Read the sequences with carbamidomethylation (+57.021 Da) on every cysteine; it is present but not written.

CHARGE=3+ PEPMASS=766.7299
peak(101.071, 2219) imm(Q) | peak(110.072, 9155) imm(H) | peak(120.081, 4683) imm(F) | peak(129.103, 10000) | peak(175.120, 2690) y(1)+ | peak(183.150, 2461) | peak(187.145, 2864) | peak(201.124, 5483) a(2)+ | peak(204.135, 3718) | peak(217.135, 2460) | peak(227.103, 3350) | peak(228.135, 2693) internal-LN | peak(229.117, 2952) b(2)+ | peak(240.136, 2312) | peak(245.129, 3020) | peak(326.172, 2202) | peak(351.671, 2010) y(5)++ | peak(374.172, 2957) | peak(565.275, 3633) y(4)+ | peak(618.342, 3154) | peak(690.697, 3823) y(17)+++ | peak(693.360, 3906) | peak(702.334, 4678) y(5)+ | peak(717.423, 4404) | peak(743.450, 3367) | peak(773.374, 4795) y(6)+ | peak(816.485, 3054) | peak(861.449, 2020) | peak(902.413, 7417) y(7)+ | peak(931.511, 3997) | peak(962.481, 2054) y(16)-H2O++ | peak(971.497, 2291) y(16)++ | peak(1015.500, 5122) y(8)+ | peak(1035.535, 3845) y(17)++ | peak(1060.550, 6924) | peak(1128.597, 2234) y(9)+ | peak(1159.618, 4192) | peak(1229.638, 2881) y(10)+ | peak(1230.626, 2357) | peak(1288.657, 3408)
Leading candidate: VEKDLNELQTLIEAHFENR 99%
Modified residues: none | Chemical formula: C100H160N28O34 | Share of listed intensity explained: 50% | Cleavages seen: 10 of 18 | Neutral mass: 2297.168 Da | Stretches of unproven order: V1-E2, D4-Q9, F16-N18

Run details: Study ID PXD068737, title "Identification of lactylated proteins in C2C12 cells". The sample is from Mus musculus. C2C12 cells treated with 50 mM lactate; lysates immunoprecipitated with anti-lactyl antibody; LC-MS/MS on Orbitrap Exploris 480. The sample: strain: C2C12; material: cells; treatment: lactate; dose: 50 mM; extract: anti-lactyl-lysine immunoprecipitation. Protein cleavage by trypsin. How were the spectra acquired? On Orbitrap Exploris 480, using HCD.